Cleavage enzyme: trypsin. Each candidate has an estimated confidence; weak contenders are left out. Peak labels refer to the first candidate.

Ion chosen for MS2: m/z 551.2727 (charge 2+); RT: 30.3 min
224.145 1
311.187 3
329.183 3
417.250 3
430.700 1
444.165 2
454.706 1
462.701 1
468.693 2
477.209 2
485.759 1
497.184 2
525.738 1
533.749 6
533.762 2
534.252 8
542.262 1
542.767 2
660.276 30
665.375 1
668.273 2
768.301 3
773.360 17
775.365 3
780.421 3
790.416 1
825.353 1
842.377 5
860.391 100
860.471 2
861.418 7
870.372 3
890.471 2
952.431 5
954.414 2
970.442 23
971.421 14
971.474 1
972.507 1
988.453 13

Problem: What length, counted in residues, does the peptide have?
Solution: 8 residues.

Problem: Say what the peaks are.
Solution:
b(3) 329.183
y(3) 417.250
y(6)++ 430.700
parent-H2O++ 542.262
y(4) 660.276
b(5)-NH3 668.273
y(5) 773.360
y(6)-H2O 842.377
y(6) 860.391
y(7)-H2O 970.442
y(7)-NH3 971.421
y(7) 988.453

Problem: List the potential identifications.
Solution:
  IQSIY[Phospho]LER, 99%